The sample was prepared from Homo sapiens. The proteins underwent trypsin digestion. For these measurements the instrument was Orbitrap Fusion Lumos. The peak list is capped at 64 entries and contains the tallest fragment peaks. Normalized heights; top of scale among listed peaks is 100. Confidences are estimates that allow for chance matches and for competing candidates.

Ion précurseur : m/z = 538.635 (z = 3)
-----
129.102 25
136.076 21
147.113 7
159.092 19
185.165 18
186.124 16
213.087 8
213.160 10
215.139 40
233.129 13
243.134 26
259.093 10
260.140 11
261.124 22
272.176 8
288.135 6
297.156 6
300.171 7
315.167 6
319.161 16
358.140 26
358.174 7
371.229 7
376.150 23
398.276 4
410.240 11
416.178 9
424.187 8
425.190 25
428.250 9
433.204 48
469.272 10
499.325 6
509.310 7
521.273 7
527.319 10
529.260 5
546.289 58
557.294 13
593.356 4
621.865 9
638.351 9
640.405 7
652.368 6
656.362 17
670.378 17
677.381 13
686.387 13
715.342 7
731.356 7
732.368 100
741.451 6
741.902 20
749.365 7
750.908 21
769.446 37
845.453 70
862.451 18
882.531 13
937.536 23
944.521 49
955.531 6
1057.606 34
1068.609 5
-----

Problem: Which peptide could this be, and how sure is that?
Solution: IEEGKLVIWINGDK
Estimated probability: 99%

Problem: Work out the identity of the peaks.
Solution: y6 at 732.368; y7 at 845.453; y5 at 546.289; y8 at 944.521; y4 at 433.204; a2 at 215.139; b7 at 769.446; y9 at 1057.606; b2 at 243.134; y1-18 at 129.102; y13(2+) at 750.908; y13-18(2+) at 741.902; Imm-W at 159.092; internal-LV-28 at 185.165; b6 at 670.378; internal-GK at 186.124; y3 at 319.161; y12-18(2+) at 677.381; b5 at 557.294; y12(2+) at 686.387; b8 at 882.531; internal-EE at 259.093; internal-LV at 213.160; internal-EGKL at 428.250; y4-17 at 416.178; y11(2+) at 621.865; internal-IW-28 at 272.176; internal-IW at 300.171; y6-17(2+) at 358.174; y6-17 at 715.342; y1 at 147.113; b6-18 at 652.368; internal-EGK at 315.167; a7 at 741.451; internal-EGK-18 at 297.156; b9 at 1068.609; y5-17 at 529.260; y10(2+) at 593.356; internal-GKLV at 398.276